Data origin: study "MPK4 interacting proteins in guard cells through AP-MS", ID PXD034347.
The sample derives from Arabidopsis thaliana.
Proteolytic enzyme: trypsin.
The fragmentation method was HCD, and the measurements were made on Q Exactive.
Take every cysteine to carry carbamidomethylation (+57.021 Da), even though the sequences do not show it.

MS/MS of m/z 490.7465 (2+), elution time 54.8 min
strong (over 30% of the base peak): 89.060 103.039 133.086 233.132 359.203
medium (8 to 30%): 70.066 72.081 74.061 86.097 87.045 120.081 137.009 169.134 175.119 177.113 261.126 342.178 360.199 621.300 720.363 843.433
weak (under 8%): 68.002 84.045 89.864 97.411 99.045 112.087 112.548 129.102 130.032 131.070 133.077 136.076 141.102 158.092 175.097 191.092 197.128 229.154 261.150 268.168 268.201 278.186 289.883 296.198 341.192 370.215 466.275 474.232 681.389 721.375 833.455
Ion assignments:
  175.119 y1
  359.203 y3
  474.232 y4
  621.300 y5
  720.363 y6
  833.455 y7
  261.126 b2
  360.199 b3
  158.092 y1-NH3
  341.192 y3-H2O
  197.128 b2-CH4SO
  296.198 b3-CH4SO
  233.132 a2
  70.066 imm P
  72.081 imm V
  86.097 imm L/I
  112.087 imm R-NH3
  120.081 imm F
Likeliest peptide: M(+15.99)LVFDPSR
Confidence: 99%
Could also be: none
Modifications: oxidation on M1; Precursor error: -1.3 ppm; Intensity explained: 49%; Cleavages seen: 6 of 7; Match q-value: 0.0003; Residues the ladder does not order: P6-S7